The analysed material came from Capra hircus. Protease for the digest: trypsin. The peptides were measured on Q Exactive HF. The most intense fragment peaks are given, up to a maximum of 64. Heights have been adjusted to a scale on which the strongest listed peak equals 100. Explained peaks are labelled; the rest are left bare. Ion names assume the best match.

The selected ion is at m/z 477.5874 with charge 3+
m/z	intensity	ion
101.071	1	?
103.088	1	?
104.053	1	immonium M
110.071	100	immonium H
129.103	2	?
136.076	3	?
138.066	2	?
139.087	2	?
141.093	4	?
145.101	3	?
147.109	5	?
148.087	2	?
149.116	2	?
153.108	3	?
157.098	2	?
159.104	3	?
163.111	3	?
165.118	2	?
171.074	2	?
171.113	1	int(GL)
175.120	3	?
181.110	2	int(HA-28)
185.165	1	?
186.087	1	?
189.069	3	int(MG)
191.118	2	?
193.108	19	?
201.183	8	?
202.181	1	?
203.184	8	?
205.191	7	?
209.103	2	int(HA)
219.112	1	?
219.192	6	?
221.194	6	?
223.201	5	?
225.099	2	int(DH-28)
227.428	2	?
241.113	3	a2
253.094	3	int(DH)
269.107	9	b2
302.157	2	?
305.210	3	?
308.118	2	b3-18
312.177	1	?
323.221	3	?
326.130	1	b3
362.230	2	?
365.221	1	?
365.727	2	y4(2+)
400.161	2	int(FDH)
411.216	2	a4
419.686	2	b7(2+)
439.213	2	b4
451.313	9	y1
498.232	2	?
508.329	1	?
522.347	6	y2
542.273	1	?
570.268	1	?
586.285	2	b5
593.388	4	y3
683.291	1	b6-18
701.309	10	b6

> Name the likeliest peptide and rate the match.
HMGLFDHAAK(itraq8)
Confidence in the match: secure, 99%

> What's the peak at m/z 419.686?
m/z 419.686 is identified as b7(2+), representing the first 7 residues (HMGLFDH), charge 2+.

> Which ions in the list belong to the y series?
y1, y2, y3 and y4.

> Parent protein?
Isocitrate dehydrogenase [NAD] subunit, mitochondrial (IDH3A, A0A8C2QX64), residues 345 to 354.

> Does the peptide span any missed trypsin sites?
None were missed.